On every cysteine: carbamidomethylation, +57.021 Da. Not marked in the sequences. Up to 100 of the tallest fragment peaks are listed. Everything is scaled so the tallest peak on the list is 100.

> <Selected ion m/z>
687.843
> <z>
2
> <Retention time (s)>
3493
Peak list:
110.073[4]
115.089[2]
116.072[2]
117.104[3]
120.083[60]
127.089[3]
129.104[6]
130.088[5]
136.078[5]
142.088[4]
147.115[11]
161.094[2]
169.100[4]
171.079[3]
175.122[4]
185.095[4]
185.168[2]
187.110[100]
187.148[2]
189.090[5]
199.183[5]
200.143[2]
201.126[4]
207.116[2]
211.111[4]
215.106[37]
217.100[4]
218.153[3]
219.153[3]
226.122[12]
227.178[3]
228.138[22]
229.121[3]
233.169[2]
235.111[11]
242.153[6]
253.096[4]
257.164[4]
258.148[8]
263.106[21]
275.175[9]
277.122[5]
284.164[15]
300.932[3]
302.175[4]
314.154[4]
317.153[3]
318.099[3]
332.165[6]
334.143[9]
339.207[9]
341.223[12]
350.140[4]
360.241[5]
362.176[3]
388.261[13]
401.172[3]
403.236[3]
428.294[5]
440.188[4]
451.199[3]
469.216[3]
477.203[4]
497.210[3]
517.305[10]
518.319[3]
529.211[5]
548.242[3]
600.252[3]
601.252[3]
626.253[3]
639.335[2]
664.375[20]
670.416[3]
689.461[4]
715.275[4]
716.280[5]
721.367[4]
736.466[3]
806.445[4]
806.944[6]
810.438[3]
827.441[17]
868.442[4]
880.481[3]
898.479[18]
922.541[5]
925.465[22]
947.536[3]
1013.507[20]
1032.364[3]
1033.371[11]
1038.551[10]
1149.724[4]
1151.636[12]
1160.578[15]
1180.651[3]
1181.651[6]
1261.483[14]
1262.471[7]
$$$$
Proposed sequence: DVFDAYFELQK
Match confidence: 99%
PTMs: none | Cleavages seen: 9 of 10 | Neutral mass: 1373.671 Da | Residues the ladder does not order: D1-V2
Peak assignments: imm. F = 120.083; y1-H2O = 129.104; y1-NH3 = 130.088; imm. Y = 136.078; y1 = 147.115; a2 = 187.110; internal AY-CO = 207.116; b2 = 215.106; internal AY = 235.111; internal LQ = 242.153; y2-H2O = 257.164; y2-NH3 = 258.148; internal FD = 263.106; y2 = 275.175; internal FE = 277.122; internal FDA = 334.143; internal DAY = 350.140; b3 = 362.176; y3 = 388.261; internal YFE = 440.188; b4 = 477.203; internal FDAY = 497.210; y4 = 517.305; b5 = 548.242; y5 = 664.375; y6 = 827.441; y7 = 898.479; y8 = 1013.507; y9 = 1160.578

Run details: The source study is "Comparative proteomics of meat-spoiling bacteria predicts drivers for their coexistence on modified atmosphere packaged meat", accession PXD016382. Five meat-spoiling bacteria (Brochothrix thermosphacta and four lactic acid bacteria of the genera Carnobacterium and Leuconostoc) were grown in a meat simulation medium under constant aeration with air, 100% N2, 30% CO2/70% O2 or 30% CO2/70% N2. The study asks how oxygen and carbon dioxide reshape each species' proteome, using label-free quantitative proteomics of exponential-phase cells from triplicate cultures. Conditions of this sample: material: bacterial cells; medium: meat simulation medium; time: exponential growth phase. Protease: trypsin. Fragmentation: HCD; instrument: Q Exactive HF-X.